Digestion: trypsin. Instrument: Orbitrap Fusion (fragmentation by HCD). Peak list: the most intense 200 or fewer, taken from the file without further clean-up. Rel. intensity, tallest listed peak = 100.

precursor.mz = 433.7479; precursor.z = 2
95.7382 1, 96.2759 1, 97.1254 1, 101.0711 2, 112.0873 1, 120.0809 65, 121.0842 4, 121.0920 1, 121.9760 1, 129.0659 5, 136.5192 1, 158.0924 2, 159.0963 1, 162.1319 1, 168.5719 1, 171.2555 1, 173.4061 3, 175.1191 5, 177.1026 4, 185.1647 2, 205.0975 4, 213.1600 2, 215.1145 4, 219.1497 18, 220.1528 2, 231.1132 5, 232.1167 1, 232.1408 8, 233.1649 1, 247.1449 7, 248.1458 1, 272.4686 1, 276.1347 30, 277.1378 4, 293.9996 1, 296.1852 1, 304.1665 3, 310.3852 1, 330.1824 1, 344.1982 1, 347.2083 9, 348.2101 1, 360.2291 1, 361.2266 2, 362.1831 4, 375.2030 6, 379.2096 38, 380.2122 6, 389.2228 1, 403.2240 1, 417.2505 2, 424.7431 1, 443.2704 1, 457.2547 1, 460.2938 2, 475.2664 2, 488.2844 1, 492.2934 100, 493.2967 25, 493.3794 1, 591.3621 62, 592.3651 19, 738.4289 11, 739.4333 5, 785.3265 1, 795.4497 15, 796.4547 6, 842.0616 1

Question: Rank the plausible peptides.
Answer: {"AGFVLFGR": "very high, 99%"}

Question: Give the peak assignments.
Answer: 101.0711 a2; 112.0873 imm R-NH3; 120.0809 imm F; 121.0842 imm F M+1; 129.0659 b2; 158.0924 y1-NH3; 159.0963 y1-NH3 M+1; 175.1191 y1; 177.1026 internal GF-CO; 185.1647 internal VL-CO; 205.0975 internal GF; 213.1600 internal VL; 215.1145 y2-NH3; 219.1497 internal FV-CO; 220.1528 internal FV-CO M+1; 232.1408 y2; 247.1449 internal FV; 248.1458 internal FV M+1; 276.1347 b3; 277.1378 b3 M+1; 296.1852 y5 2+; 304.1665 internal GFV; 347.2083 a4; 348.2101 a4 M+1; 360.2291 internal FVL; 362.1831 y3-NH3; 375.2030 b4; 379.2096 y3; 380.2122 y3 M+1; 417.2505 internal GFVL; 424.7431 p-H2O 2+; 460.2938 a5; 475.2664 y4-NH3; 488.2844 b5; 492.2934 y4; 493.2967 y4 M+1; 591.3621 y5; 592.3651 y5 M+1; 738.4289 y6; 739.4333 y6 M+1; 795.4497 y7; 796.4547 y7 M+1